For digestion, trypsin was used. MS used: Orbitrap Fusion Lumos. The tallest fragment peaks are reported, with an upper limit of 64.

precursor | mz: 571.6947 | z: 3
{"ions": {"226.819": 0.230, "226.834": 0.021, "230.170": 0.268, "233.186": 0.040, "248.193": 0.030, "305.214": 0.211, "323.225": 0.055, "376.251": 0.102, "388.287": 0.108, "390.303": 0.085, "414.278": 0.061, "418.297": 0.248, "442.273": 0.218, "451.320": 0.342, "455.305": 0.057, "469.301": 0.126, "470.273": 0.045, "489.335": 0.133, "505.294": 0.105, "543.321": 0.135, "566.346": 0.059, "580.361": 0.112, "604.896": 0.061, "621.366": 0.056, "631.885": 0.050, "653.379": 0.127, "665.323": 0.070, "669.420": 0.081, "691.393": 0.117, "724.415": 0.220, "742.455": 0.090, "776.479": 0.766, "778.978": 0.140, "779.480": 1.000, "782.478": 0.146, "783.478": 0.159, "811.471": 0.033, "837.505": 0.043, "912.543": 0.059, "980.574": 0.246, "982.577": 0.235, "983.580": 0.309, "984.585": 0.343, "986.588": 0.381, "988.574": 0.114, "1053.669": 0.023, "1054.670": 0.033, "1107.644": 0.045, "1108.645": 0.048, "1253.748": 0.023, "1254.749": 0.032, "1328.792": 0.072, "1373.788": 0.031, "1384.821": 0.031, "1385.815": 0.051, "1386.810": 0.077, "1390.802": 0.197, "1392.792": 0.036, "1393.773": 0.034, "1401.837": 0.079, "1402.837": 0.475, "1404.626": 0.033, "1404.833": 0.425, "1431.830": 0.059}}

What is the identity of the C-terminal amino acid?
K = lysine.

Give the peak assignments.
451.320 [y1 +K[TMTpro]], 580.361 [y2 +E], 776.479 [y4 +PV], 604.896 [y5++ +K[TMTpro]], 669.420 [y6++ +Q[Deamidated]], 376.251 [b1 +[TMTpro]-A], 505.294 [b2 +Q[Deamidated]], 469.301 [b3++ +K[TMTpro]], 631.885 [b6++ +PVE], 305.214 [tag ion]

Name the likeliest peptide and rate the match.
[TMTpro]-AQ[Deamidated]K[TMTpro]PVEK[TMTpro]
ID confidence: 0.98

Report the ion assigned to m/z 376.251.
That peak, m/z 376.251, is b1: the first residue (A), charge 1+.

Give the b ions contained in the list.
b1, b2, b3 and b6.

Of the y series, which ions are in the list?
y1, y2, y4, y5 and y6.

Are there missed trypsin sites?
None.